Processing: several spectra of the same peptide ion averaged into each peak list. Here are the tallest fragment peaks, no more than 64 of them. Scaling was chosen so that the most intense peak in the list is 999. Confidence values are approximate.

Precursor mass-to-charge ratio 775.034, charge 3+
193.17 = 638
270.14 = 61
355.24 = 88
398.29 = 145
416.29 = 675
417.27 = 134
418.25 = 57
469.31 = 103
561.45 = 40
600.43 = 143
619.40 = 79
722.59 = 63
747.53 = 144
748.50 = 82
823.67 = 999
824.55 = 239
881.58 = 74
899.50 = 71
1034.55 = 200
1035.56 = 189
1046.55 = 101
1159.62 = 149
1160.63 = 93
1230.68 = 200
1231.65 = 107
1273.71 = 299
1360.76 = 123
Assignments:
ion	m/z
a2	193.17
y4-H2O	398.29
y4	416.29
y4 isotope	417.27
y5-H2O	469.31
y6	600.43
y13-H2O++	722.59
y7	747.53
y7 isotope	748.50
y15++	823.67
y10-NH3	1159.62
y10-NH3 isotope	1160.63
y11	1273.71
y12	1360.76
Ranking:
1. GYLETNPSTSPEHYFIAPDGK (90%)
Modified residues: none; Molecular formula: C105H151N25O35; Cleavages seen: 6 of 20

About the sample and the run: Biological source: Zea mays. Dissociation method: HCD. MS2 resolution: low (0.5 m/z tolerance).